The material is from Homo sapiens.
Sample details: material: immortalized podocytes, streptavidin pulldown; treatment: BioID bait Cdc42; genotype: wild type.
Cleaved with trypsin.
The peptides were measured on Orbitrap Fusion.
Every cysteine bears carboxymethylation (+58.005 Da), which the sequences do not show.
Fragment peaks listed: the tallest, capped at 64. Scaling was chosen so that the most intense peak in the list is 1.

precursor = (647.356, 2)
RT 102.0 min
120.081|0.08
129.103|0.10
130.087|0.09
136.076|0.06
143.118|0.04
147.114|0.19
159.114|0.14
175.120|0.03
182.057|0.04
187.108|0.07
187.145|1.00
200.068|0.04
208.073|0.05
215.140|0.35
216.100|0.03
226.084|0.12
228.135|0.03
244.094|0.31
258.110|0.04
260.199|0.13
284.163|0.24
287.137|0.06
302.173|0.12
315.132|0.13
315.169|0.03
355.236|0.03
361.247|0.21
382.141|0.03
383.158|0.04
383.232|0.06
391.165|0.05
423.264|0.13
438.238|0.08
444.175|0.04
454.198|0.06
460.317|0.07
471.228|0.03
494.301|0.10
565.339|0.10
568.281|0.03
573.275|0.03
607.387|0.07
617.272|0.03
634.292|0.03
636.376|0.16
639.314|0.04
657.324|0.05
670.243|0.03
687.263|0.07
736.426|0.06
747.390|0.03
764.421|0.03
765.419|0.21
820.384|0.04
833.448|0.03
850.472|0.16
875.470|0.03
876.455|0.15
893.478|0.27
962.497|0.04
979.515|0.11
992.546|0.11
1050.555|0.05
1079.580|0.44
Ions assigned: y1 (147.114), y2 (260.199), y3 (423.264), y4 (494.301), y5 (565.339), y6 (636.376), y7 (765.419), y8 (893.478), y9 (992.546), y10 (1079.580), b2 (215.140), b3 (302.173), y1-H2O (129.103), y1-NH3 (130.087), y8-H2O (875.470), y8-NH3 (876.455), y8-H2O(2+) (438.238), b3-H2O (284.163), b4-H2O (383.232), a2 (187.145), internal SV-CO (159.114), internal SV (187.108), internal VQ (228.135), internal QE (258.110), internal SVQ (315.169), immonium Y (136.076)
Candidate: TLSVQEAAAYLK, 99%
Modifications: none
Calculated monoisotopic mass: 1292.6976 Da
Explained intensity: 65%
Cleavages seen: 10 of 11
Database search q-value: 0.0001
Protein match: Inner nuclear membrane protein Man1 (LEMD3, Q9Y2U8)
Protein positions: 554-565
Precursor neutral mass: 1292.697 Da
Stretches of unproven order: T1-L2